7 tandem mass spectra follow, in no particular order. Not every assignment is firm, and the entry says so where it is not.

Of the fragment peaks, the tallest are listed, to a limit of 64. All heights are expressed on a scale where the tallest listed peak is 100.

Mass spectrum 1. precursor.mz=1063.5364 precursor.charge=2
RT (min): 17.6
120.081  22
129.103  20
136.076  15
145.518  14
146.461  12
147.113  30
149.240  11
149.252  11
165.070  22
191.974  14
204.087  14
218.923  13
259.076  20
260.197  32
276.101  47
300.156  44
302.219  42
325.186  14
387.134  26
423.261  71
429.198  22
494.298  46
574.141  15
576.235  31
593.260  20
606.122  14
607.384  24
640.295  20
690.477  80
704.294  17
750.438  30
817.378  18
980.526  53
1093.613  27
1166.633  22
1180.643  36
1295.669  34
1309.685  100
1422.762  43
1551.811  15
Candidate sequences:
- ADLEM(ox)QIESLTEE(me)LAYLK: probable, 85%
Matched intensity: 62%
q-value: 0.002
Order not shown by the fragments: A1-L3, T11-E12
Ions assigned: 129.103 = y1-H2O, 136.076 = immonium Y, 147.113 = y1, 260.197 = y2, 276.101 = internal M(ox)Q, 300.156 = b3, 423.261 = y3, 429.198 = b4, 494.298 = y4, 576.235 = b5, 607.384 = y5, 640.295 = b6-CH4SO, 704.294 = b6, 750.438 = y6, 817.378 = b7, 980.526 = y8, 1093.613 = y9, 1180.643 = y10, 1309.685 = y11, 1422.762 = y12

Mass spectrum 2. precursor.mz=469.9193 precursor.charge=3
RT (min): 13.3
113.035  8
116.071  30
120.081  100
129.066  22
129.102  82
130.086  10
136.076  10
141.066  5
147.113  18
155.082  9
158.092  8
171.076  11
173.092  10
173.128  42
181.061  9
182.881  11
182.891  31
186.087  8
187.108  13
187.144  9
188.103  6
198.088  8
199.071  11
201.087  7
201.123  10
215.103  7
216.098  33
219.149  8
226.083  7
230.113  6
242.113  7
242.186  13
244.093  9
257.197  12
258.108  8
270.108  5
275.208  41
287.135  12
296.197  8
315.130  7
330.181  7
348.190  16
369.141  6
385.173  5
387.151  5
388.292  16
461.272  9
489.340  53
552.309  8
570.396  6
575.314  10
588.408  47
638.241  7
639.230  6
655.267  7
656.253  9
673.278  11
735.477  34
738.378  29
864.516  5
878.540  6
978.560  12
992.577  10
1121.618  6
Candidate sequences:
- TNAE(me)NEFVTIKK: possible, 50%
- TNAENE(me)FVTIKK: unlikely, 35%
Ions assigned under the best match: 120.081 = immonium F, 129.102 = y1-H2O, 130.086 = y1-NH3, 147.113 = y1, 158.092 = internal NA-CO, 173.128 = internal VT-CO, 186.087 = internal NA, 187.108 = internal AE(me)-CO, 188.103 = a2, 198.088 = b2-H2O, 199.071 = b2-NH3, 201.123 = internal VT, 215.103 = internal AE(me), 216.098 = b2, 226.083 = internal NE-H2O, 230.113 = internal E(me)N-CO, 242.186 = internal IK, 244.093 = internal NE, 257.197 = y2-H2O, 258.108 = internal E(me)N, 270.108 = b3-NH3, 275.208 = y2, 287.135 = b3, 330.181 = internal FVT-H2O, 348.190 = internal FVT, 369.141 = internal E(me)NE-H2O, 387.151 = internal E(me)NE, 388.292 = y3, 489.340 = y4, 552.309 = y9-H2O^2, 570.396 = y5-H2O, 588.408 = y5, 655.267 = b6-H2O, 656.253 = b6-NH3, 673.278 = b6, 735.477 = y6, 864.516 = y7, 978.560 = y8, 1121.618 = y9

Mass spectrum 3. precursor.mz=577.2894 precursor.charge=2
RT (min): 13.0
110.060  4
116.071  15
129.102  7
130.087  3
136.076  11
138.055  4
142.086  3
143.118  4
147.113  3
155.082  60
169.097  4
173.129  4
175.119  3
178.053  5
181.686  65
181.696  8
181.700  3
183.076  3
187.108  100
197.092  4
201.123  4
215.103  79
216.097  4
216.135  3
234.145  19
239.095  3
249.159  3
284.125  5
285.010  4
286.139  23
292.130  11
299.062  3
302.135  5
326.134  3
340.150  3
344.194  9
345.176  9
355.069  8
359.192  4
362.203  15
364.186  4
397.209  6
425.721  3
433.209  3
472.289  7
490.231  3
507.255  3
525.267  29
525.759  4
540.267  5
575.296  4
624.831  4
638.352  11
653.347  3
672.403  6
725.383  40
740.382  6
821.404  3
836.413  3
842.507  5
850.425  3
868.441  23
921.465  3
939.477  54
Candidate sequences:
- AE(me)AE(me)SLYQSK: probable, 90%
Matched intensity: 64%
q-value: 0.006
Order not shown by the fragments: A1-E2
Ions assigned: 129.102 = y1-H2O, 130.087 = y1-NH3, 136.076 = immonium Y, 147.113 = y1, 173.129 = internal SL-CO, 187.108 = a2, 197.092 = b2-H2O, 201.123 = internal SL, 215.103 = b2, 216.097 = internal QS, 216.135 = y2-H2O, 234.145 = y2, 284.125 = internal AE(me)S-H2O, 286.139 = b3, 292.130 = internal YQ, 302.135 = internal AE(me)S, 344.194 = y3-H2O, 345.176 = y3-NH3, 362.203 = y3, 364.186 = internal SLY, 425.721 = y7-H2O^2, 507.255 = y4-H2O, 525.267 = y4, 638.352 = y5, 725.383 = y6, 850.425 = y7-H2O, 868.441 = y7, 921.465 = y8-H2O, 939.477 = y8

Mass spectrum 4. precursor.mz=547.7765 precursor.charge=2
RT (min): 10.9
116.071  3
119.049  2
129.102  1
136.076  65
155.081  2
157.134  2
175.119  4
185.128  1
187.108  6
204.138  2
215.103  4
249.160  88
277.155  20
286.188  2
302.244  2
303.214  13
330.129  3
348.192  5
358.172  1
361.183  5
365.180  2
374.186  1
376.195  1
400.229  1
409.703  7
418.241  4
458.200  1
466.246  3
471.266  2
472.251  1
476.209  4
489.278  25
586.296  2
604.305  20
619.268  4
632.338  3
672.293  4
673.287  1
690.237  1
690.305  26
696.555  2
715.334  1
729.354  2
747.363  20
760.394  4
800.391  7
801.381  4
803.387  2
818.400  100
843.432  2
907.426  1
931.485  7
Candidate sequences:
- YIAE(me)DADRK: probable, 90%
Matched intensity: 85%
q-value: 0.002
Order not shown by the fragments: R8-K9
Ions assigned: 129.102 = y1-H2O, 136.076 = immonium Y, 157.134 = internal IA-CO, 185.128 = internal IA, 187.108 = internal AE(me)-CO, 215.103 = internal AE(me), 249.160 = a2, 277.155 = b2, 286.188 = y2-NH3, 303.214 = y2, 330.129 = internal AE(me)D, 348.192 = b3, 365.180 = y6-H2O^2, 374.186 = y6^2, 400.229 = y3-H2O, 409.703 = y7^2, 418.241 = y3, 458.200 = internal DADR, 466.246 = y8^2, 471.266 = y4-H2O, 472.251 = y4-NH3, 489.278 = y4, 586.296 = y5-H2O, 604.305 = y5, 729.354 = y6-H2O, 747.363 = y6, 800.391 = y7-H2O, 801.381 = y7-NH3, 818.400 = y7, 931.485 = y8

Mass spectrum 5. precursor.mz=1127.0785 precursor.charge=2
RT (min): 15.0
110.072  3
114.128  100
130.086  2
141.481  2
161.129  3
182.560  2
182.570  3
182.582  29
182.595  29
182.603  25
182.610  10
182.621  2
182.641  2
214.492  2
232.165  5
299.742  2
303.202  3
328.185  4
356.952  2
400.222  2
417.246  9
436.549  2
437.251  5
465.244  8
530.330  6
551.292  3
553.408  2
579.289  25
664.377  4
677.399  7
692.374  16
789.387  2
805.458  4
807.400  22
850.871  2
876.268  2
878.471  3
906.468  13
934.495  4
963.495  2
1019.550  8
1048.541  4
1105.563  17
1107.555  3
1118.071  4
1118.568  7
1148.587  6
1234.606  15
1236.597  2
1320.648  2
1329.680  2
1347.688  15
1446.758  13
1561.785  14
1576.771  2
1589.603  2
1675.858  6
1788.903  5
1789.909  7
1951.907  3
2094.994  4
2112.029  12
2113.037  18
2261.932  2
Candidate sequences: no peptide assigned

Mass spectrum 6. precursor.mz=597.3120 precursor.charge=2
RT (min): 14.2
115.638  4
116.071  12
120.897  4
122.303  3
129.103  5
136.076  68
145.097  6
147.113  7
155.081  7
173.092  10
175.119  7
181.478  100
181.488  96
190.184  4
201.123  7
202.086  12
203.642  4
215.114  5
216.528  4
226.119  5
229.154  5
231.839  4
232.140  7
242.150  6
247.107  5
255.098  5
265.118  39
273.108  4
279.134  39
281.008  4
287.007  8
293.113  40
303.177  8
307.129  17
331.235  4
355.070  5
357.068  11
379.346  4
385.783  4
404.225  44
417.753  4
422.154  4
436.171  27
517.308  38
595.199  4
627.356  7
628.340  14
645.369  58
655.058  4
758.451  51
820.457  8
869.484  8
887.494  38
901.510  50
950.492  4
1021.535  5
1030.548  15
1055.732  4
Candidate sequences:
- YE(me)ELQITAGR: probable, 85%
Matched intensity: 50%
Order not shown by the fragments: none
Ions assigned: 136.076 = immonium Y, 145.097 = internal TA-CO, 155.081 = internal TA-H2O, 173.092 = internal TA, 175.119 = y1, 215.114 = y2-NH3, 232.140 = y2, 242.150 = internal LQ, 255.098 = internal E(me)E-H2O, 273.108 = internal E(me)E, 279.134 = a2, 303.177 = y3, 307.129 = b2, 404.225 = y4, 436.171 = b3, 517.308 = y5, 627.356 = y6-H2O, 628.340 = y6-NH3, 645.369 = y6, 758.451 = y7, 869.484 = y8-H2O, 887.494 = y8, 1030.548 = y9

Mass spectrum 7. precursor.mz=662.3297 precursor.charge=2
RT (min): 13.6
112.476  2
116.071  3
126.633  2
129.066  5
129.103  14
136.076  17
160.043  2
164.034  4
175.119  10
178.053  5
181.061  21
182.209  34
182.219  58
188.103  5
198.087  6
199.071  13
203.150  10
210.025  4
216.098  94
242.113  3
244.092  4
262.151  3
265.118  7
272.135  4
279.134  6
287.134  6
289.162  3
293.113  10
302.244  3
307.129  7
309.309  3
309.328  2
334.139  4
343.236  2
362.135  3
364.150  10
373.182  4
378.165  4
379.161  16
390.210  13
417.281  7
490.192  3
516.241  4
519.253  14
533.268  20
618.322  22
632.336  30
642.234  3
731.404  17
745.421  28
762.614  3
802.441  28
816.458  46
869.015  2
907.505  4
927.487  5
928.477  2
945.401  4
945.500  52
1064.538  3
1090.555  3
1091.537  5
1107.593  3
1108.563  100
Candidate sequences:
- SQYEALVE(me)TNR: probable, 90%
Matched intensity: 62%
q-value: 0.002
Order not shown by the fragments: S1-Q2
Ions assigned: 136.076 = immonium Y, 175.119 = y1, 188.103 = a2, 198.087 = b2-H2O, 199.071 = b2-NH3, 216.098 = b2, 265.118 = internal YE-CO, 272.135 = y2-NH3, 289.162 = y2, 293.113 = internal YE, 362.135 = b3-NH3, 364.150 = internal YEA, 373.182 = y3-NH3, 379.161 = b3, 390.210 = y3, 490.192 = b4-H2O, 516.241 = y4-NH3, 533.268 = y4, 632.336 = y5, 745.421 = y6, 816.458 = y7, 927.487 = y8-H2O, 928.477 = y8-NH3, 945.500 = y8, 1090.555 = y9-H2O, 1091.537 = y9-NH3, 1108.563 = y9

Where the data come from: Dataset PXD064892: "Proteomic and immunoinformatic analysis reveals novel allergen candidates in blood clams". The digestion used trypsin. The instrument used was Orbitrap Exploris 240.